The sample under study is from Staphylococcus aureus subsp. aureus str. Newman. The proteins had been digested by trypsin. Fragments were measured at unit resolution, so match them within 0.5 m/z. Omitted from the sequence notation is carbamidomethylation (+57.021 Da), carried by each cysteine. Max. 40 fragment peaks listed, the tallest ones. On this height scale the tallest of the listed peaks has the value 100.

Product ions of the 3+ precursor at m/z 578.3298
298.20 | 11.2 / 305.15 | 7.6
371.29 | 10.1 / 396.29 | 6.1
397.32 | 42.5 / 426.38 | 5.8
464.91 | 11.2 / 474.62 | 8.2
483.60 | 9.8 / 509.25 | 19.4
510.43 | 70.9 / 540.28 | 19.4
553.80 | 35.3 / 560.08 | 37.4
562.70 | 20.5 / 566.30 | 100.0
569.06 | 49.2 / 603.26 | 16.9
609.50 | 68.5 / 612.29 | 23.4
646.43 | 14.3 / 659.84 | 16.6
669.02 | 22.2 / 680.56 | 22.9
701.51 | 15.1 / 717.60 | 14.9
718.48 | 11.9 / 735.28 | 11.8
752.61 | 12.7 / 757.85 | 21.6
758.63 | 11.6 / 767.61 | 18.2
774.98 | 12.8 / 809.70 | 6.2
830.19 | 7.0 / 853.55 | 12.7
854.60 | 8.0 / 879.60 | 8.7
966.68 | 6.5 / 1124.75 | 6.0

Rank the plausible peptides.
FSK(+8.01)PYTFSSAVLVIR(+10.01) (near certain, 99%)

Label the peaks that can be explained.
y(4): 510.43
y(5): 609.50
y(3): 397.32
b(10)-H2O++: 553.80
b(11)++: 612.29
y(6): 680.56
b(12)++: 669.02
b(10)++: 562.70
y(7): 767.61
b(12)-H2O++: 659.84
b(14)++: 774.98
y(2): 298.20
b(3): 371.29
b(8)++: 483.60
b(7): 879.60
y(8): 854.60
y(5)++: 305.15
b(8): 966.68
b(10): 1124.75

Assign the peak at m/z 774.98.
What appears at m/z 774.98 is b(14)++, namely the first 14 residues (FSKPYTFSSAVLVI), charge 2+.